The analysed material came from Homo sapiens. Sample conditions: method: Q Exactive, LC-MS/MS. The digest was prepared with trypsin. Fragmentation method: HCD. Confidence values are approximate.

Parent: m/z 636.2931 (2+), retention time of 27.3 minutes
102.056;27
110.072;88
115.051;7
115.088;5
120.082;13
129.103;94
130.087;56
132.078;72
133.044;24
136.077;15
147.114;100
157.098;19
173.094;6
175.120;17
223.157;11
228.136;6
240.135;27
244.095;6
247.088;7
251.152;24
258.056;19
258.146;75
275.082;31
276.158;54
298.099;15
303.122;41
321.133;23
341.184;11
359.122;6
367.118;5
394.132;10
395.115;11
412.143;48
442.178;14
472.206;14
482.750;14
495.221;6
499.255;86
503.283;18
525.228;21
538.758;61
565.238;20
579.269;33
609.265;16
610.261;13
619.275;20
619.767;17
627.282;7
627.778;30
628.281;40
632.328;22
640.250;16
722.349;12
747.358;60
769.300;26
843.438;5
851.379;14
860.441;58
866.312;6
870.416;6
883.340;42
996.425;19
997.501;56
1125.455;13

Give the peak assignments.
147.114 y1
276.158 y2
503.283 y4
632.328 y5
747.358 y6
860.441 y7
997.501 y8
499.255 y8++
579.269 y9++
275.082 b2
412.143 b3
525.228 b4
640.250 b5
769.300 b6
883.340 b7
442.178 b7++
996.425 b8
1125.455 b9
129.103 y1-H2O
130.087 y1-NH3
258.146 y2-H2O
258.056 b2-NH3
394.132 b3-H2O
395.115 b3-NH3
866.312 b7-NH3
247.088 a2
627.282 prec-H2O++
627.778 prec-NH3++
223.157 int. HL-CO
228.136 int. NI
244.095 int. EN
251.152 int. HL
298.099 int. C[+57.0215]H
359.122 int. N[+0.9840]EN
472.206 int. LN[+0.9840]EN
495.221 int. HLN[+0.9840]E
102.056 immonium E
110.072 immonium H
133.044 immonium C(cam)
628.281 prec-NH3++ isotope

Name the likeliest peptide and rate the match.
NC[+57.0215]HLN[+0.9840]ENIEK
Confidence: very strong

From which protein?
Isopentenyl-diphosphate delta-isomerase 2 (IDI2, Q9BXS1), residues 38 to 47; number of other genes with the same peptide: 1.